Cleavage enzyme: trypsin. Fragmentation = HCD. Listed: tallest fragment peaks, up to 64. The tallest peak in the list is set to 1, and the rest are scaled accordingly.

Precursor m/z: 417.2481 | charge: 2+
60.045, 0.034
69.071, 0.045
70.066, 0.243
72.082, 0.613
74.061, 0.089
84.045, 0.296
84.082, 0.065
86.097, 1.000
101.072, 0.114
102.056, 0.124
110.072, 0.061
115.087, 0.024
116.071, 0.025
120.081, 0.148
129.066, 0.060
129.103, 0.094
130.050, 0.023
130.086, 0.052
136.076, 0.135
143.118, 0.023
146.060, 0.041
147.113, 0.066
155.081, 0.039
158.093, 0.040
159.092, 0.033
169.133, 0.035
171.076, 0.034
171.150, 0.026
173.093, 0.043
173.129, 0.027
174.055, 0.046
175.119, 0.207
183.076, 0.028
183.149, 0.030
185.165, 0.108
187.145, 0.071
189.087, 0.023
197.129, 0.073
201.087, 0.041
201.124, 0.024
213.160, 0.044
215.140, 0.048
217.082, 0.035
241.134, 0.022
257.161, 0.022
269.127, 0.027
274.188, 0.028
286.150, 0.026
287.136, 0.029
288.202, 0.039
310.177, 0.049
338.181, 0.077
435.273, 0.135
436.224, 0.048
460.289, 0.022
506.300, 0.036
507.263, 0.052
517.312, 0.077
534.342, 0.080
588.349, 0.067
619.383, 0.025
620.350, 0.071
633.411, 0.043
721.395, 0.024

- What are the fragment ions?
  175.119 y(1), 288.202 y(2), 435.273 y(3), 534.342 y(4), 633.411 y(5), 201.087 b(2), 158.093 y(1)-17, 517.312 y(4)-17, 183.076 b(2)-18, 102.056 a(1), 173.093 a(2), 72.082 V immonium, 84.045 E-18 immonium, 86.097 L/I immonium, 120.081 F immonium

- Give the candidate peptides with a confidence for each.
  EAVVFLR
Match probability: 99%

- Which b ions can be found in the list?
  b2.